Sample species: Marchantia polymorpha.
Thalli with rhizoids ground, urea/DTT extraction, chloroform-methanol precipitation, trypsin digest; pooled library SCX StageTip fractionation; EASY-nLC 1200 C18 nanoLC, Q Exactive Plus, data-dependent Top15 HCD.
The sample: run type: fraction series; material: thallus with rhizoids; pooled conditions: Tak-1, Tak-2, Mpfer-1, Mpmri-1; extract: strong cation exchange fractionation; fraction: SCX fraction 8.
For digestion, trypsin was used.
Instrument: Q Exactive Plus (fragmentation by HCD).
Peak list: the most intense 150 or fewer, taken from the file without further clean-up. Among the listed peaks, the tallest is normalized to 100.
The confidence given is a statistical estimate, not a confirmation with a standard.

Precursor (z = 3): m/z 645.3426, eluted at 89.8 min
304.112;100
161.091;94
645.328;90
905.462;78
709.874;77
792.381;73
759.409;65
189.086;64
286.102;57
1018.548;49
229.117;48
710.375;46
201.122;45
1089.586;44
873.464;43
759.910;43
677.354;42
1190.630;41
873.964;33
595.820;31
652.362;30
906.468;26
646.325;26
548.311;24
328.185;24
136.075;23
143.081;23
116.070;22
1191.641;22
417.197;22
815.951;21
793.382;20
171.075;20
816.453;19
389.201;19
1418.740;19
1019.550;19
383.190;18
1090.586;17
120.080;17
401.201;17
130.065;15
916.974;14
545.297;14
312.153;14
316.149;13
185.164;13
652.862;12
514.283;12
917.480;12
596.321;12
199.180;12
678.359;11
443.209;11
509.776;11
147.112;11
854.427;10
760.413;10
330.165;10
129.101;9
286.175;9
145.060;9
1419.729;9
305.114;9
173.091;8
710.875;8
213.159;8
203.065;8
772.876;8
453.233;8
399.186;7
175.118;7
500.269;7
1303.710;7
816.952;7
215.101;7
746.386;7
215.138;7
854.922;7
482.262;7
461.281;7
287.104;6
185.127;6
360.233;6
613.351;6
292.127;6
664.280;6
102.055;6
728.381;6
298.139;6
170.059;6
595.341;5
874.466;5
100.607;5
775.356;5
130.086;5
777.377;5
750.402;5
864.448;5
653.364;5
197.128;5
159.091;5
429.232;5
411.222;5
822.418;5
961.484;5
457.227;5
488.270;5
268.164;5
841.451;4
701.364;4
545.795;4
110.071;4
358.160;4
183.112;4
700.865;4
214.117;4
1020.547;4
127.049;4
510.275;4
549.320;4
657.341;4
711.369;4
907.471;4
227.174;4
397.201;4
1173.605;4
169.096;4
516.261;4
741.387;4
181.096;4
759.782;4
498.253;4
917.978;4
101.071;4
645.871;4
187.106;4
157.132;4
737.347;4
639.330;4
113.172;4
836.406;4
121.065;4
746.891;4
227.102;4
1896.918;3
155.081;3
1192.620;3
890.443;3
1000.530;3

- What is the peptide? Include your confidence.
  TSDLVDLTALLDESTGRK
Probability correct: 99%
Close rivals: none found

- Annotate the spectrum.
  147.112 y(1)
360.233 y(3)
461.281 y(4)
548.311 y(5)
677.354 y(6)
792.381 y(7)
905.462 y(8)
453.233 y(8)^2
1018.548 y(9)
509.776 y(9)^2
1089.586 y(10)
545.297 y(10)^2
1190.630 y(11)
595.820 y(11)^2
1303.710 y(12)
652.362 y(12)^2
1418.740 y(13)
709.874 y(13)^2
759.409 y(14)^2
815.951 y(15)^2
873.464 y(16)^2
916.974 y(17)^2
189.086 b(2)
304.112 b(3)
417.197 b(4)
516.261 b(5)
129.101 y(1)-H2O
130.086 y(1)-NH3
775.356 y(7)-NH3
1000.530 y(9)-H2O
1173.605 y(11)-NH3
700.865 y(13)-H2O^2
701.364 y(13)-NH3^2
750.402 y(14)-H2O^2
171.075 b(2)-H2O
286.102 b(3)-H2O
399.186 b(4)-H2O
498.253 b(5)-H2O
161.091 a(2)
389.201 a(4)
488.270 a(5)
639.330 parent-H2O^3
155.081 internal-TA-H2O
157.132 internal-AL-CO
173.091 internal-TA
185.127 internal-AL
185.164 internal-LV-CO
187.106 internal-VD-CO
197.128 internal-LT-H2O
199.180 internal-LL-CO
201.122 internal-DL-CO
203.065 internal-SD
213.159 internal-LV
215.101 internal-VD
215.138 internal-LT
227.174 internal-LL
229.117 internal-DL
268.164 internal-LTA-H2O
286.175 internal-LTA
298.139 internal-SDL-H2O
312.153 internal-DLT-H2O
316.149 internal-SDL
328.185 internal-DLV
330.165 internal-DLT
358.160 internal-LDE
401.201 internal-DLTA
429.232 internal-VDLT
443.209 internal-DLVD
102.055 imm(E)
287.104 b(3)-H2O+i
305.114 b(3)+i
510.275 y(9)^2+i
545.795 y(10)^2+i
549.320 y(5)+i
596.321 y(11)^2+i
652.862 y(12)^2+i
653.364 y(12)^2+2i
678.359 y(6)+i
710.375 y(13)^2+i
710.875 y(13)^2+2i
759.910 y(14)^2+i
760.413 y(14)^2+2i
793.382 y(7)+i
816.453 y(15)^2+i
816.952 y(15)^2+2i
873.964 y(16)^2+i
874.466 y(16)^2+2i
906.468 y(8)+i
907.471 y(8)+2i
917.480 y(17)^2+i
917.978 y(17)^2+2i
1019.550 y(9)+i
1020.547 y(9)+2i
1090.586 y(10)+i
1191.641 y(11)+i

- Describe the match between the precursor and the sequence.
  That is an error of +2.9 ppm, since the calculated m/z is 645.3407.

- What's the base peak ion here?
  The signal at m/z 304.112 is annotated b(3): the first 3 residues (TSD), charge 1+.

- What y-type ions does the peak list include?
  y1, y3, y4, y5, y6, y7, y8, y9, y10, y11, y12, y13, y14, y15, y16 and y17.